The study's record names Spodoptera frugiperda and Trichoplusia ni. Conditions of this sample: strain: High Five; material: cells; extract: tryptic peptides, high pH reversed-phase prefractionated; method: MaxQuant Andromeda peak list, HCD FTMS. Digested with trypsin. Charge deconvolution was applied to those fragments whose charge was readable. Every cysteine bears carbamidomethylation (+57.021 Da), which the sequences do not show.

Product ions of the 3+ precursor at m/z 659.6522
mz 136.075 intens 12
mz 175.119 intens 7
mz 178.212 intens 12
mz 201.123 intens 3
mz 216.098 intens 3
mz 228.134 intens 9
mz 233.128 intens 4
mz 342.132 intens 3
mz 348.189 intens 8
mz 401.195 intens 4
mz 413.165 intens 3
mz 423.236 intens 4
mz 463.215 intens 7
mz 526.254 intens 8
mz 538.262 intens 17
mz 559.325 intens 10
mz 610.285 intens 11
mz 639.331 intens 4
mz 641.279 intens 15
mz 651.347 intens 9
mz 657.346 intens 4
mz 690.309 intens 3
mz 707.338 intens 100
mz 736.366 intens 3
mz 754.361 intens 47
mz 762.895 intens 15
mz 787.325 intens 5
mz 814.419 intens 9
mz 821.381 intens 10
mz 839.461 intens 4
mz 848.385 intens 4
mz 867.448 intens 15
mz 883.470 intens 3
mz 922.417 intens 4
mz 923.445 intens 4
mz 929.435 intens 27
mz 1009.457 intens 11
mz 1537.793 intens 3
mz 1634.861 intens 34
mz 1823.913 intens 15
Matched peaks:
TN internal 216.098
PDE internal 342.132
y3 348.189
PDEA internal 413.165
y4 463.215
b5 526.254
y5 610.285
b6 639.331
PDEALD internal 641.279
y6-NH3 690.309
y6 707.338
b7 754.361
y7 821.381
b8 867.448
y8 922.417
y9 1009.457
First choice: LPDEALDLTSTNPFDNSK (99%)
Modifications: none
Molecular formula: C85H133N21O33
Matched intensity: 53%
Taxon: Trichoplusia ni
Order not fixed by the main ion series: L1-A5, N16-K18